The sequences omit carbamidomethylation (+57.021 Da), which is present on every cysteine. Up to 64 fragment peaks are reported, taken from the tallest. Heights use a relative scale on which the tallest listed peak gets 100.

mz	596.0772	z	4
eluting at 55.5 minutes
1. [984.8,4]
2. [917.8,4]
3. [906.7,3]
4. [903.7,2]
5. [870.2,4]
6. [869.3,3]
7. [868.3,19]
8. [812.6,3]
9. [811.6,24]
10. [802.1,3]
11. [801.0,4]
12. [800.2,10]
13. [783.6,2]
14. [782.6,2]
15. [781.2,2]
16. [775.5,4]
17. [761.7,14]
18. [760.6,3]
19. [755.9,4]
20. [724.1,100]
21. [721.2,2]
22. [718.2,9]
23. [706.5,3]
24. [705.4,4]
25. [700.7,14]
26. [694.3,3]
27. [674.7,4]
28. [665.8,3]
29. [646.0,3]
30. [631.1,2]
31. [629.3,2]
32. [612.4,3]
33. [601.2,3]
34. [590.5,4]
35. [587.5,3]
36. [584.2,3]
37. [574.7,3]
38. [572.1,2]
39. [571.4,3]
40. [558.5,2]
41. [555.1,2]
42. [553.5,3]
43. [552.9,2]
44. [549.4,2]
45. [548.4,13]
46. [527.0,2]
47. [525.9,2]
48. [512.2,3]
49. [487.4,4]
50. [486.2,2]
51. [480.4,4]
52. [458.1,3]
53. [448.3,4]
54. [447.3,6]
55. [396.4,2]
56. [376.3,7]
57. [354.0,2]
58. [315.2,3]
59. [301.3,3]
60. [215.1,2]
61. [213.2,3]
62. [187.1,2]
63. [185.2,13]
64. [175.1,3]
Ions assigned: 724.1 y22+++, 811.6 b16++, 868.3 b17++, 761.7 y23+++, 548.4 y6, 185.2 a2, 800.2 y17++, 376.3 y4, 447.3 y5, 760.6 y8, 213.2 b2, 549.4 y6 isotope, 783.6 b7
What it could be:
* VIAIDRDPTAIRGGADLVTASGGR (99%)
Intensity explained: 56%
Bond coverage: 8 of 23
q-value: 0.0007
Neutral mass: 2380.280 Da

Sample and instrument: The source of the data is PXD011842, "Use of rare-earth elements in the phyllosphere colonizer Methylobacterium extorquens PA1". Source species: Methylorubrum extorquens PA1. Sample conditions: strain: PA1; material: bacterial cells. Protein digestion was performed with trypsin. Acquisition details: instrument Orbitrap Fusion, fragmentation HCD. MS2 resolution: low (0.5 m/z tolerance).